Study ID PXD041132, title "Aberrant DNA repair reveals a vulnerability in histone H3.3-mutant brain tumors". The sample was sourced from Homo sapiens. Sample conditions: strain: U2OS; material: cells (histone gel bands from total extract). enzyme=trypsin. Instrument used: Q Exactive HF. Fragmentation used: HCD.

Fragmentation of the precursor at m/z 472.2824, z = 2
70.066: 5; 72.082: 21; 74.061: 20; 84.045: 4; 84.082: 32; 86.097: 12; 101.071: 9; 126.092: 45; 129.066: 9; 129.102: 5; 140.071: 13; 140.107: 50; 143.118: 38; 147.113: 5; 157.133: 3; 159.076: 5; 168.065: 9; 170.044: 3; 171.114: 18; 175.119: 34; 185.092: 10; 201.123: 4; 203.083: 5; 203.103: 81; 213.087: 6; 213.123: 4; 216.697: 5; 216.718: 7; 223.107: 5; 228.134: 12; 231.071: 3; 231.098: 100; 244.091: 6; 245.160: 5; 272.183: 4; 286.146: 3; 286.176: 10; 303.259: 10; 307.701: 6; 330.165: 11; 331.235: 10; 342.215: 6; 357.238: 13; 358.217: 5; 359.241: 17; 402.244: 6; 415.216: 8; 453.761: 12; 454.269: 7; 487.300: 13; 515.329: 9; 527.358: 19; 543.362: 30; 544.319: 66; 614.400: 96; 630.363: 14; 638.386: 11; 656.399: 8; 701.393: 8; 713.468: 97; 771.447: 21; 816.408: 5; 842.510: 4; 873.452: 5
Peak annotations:
175.119  y1
359.241  y2
543.362  y3
614.400  y4
307.701  y4²⁺
713.468  y5
357.238  y5²⁺
842.510  y6
231.098  b2
330.165  b3
342.215  y2-NH3
213.087  b2-H2O
74.061  a1
203.103  a2
143.118  int VA-CO
171.114  int VA
72.082  imm. V
84.045  imm. E-H2O
Hits:
- TEVAK[Propionyl]K[Propionyl]R	90%
Modifications: propionylation on K5 and propionylation on K6
Elemental formula: C41H74N12O13
Theoretical neutral mass: 942.5498 Da
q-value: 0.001
Protein: Putative RNA-binding protein Luc7-like 2 (LUC7L2, Q9Y383)
Residues: 101-107
Order not fixed by the main ion series: none